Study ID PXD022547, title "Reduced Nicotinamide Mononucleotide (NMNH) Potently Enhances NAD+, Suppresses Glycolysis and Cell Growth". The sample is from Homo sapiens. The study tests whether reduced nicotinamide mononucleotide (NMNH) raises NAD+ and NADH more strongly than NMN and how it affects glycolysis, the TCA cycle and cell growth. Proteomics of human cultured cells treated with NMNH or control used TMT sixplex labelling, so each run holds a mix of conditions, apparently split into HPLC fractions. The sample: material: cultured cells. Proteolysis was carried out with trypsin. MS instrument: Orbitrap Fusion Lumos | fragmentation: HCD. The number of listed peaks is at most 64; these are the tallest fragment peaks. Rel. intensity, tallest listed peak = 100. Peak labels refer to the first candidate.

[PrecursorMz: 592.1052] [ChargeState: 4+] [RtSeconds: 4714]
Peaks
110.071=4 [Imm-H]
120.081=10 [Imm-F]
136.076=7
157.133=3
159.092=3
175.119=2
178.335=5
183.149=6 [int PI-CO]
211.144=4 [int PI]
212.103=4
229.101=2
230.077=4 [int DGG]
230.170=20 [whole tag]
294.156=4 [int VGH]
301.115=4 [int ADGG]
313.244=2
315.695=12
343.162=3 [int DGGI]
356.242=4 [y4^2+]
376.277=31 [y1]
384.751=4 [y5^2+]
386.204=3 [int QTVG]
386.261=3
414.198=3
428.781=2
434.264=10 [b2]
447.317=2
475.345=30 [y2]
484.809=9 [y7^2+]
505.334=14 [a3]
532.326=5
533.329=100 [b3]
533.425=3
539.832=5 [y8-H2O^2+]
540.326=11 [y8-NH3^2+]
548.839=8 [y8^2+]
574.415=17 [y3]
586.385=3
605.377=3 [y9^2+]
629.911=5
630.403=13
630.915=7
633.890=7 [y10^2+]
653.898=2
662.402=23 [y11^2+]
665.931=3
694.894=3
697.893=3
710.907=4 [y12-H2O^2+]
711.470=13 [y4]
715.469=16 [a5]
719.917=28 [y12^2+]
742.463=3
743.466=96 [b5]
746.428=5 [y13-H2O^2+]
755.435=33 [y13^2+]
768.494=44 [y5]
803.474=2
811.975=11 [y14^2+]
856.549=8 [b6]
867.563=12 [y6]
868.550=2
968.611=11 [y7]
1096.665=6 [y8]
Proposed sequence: [TMT6plex]-FGVPIIADGGIQTVGHVVK[TMT6plex], probability 99%
Precursor mass error: -0.8 ppm
Share of listed intensity explained: 85%
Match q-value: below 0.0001
Protein match: Inosine-5'-monophosphate dehydrogenase 1 (IMPDH1, P20839)
Residues the ladder does not order: F1-G2, P4-I5